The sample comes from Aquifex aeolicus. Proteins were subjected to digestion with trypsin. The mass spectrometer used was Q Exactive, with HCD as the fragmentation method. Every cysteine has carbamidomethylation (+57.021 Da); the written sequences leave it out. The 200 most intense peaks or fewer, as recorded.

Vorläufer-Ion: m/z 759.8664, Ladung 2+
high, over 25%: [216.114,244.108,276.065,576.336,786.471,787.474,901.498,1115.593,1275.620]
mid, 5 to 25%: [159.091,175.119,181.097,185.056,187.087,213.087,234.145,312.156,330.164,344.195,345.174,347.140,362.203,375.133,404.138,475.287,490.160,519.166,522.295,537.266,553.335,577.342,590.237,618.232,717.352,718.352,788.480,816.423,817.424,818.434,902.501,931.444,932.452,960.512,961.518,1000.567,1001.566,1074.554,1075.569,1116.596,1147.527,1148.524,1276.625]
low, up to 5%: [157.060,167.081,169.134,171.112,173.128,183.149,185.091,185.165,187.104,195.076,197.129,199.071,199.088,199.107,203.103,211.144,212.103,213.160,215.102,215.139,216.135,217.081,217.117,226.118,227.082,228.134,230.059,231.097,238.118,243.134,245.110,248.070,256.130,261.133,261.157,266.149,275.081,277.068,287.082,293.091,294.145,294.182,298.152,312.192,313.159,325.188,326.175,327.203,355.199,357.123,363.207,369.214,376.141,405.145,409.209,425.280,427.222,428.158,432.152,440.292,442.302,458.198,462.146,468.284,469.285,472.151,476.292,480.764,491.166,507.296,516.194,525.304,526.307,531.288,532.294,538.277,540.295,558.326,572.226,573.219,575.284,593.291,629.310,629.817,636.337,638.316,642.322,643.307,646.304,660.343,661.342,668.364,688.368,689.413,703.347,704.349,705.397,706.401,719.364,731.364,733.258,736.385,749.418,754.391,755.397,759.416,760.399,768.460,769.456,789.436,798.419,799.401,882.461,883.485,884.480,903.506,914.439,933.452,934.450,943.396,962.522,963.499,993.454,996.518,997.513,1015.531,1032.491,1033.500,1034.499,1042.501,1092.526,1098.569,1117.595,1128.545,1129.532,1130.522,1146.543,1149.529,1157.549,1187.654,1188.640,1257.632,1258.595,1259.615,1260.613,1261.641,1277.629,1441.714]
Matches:
1. GWCDVDPITLQSK (prob. 99%)
Formula: C66H103N17O22S | Mass error: -0.1 ppm | Bonds covered: 10 of 12 | Taxon: Aquifex aeolicus | Neutral mass: 1517.718 Da | Order not shown by the fragments: G1-W2, S12-K13
Peak annotations:
786.471 → y7
901.498 → y8
244.108 → b2
276.065 → CD internal
1115.593 → y10
787.474 → y7 isotope
216.114 → a2
576.336 → y5
1275.620 → y11
902.501 → y8 isotope
1000.567 → y9
490.160 → CDVD internal
1116.596 → y10 isotope
475.287 → y4
362.203 → y3
1276.625 → y11 isotope
404.138 → b3
312.156 → VDP internal
375.133 → CDV internal
234.145 → y2
519.166 → b4
1001.566 → y9 isotope
213.087 → DP internal
590.237 → a5
159.091 → imm. W
577.342 → y5 isotope
344.195 → y3-H2O
553.335 → PITLQ internal
618.232 → b5
788.480 → y7 2nd isotope
345.174 → y3-NH3
312.192 → PIT internal
1277.629 → y11 2nd isotope
638.316 → y11²⁺
1117.595 → y10 2nd isotope
376.141 → a3
211.144 → PI internal
245.110 → b2 isotope
689.413 → y6
294.182 → PIT-H2O internal
183.149 → PI-CO internal
215.139 → IT internal
884.480 → y8-NH3
476.292 → y4 isotope
903.506 → y8 2nd isotope
277.068 → CD internal isotope
768.460 → y7-H2O
217.117 → a2 isotope
491.166 → CDVD internal isotope
248.070 → CD-CO internal
1258.595 → y11-NH3
216.135 → y2-H2O
313.159 → VDP internal isotope
629.310 → y11-H2O²⁺
185.091 → DP-CO internal
883.485 → y8-H2O
363.207 → y3 isotope
405.145 → b3 isotope
197.129 → IT-H2O internal
733.258 → b6
215.102 → DV internal
629.817 → y11-H2O²⁺ isotope
558.326 → y5-H2O
1098.569 → y10-NH3
462.146 → WCD internal
943.396 → b8